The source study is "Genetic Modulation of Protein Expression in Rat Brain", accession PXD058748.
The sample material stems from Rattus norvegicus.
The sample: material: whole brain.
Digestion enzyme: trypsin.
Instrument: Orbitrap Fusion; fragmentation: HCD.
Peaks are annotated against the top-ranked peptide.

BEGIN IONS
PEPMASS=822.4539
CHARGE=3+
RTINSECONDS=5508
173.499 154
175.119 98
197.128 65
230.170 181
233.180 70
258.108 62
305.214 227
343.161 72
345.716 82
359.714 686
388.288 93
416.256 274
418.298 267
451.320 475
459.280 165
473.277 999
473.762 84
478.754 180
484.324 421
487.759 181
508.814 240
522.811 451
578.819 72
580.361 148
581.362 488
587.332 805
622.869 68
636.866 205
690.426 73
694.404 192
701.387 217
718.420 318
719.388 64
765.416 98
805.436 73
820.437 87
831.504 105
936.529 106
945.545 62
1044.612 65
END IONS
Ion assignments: 451.320 = y1; 580.361 = y2; 694.404 = y3; 936.529 = y5; 418.298 = b1; 581.362 = b2; 718.420 = b3; 359.714 = b3^2+; 831.504 = b4; 416.256 = b4^2+; 945.545 = b5; 473.277 = b5^2+; 1044.612 = b6; 522.811 = b6^2+; 587.332 = b7^2+; 636.866 = b8^2+; 701.387 = b9^2+; 765.416 = b10^2+; 805.436 = y4-18; 578.819 = b7-17^2+; 690.426 = a3; 258.108 = int. EQ; 343.161 = int. NVE; 305.214 = tag ion
Candidate sequences:
1) [+304.2071]-IYHLNVEVEQIENEK[+304.2071] (confidence 99%)
Formula: C98[13C]14H179N23[15N]4O34; Precursor error: -2.4 ppm; Share of listed intensity explained: 75%; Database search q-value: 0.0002; From protein: Guanylate cyclase soluble subunit alpha-2 (Gucy1a2, Q9WVI4); Location: 259-273; Species: Rattus norvegicus; Stretches of unproven order: I11-E12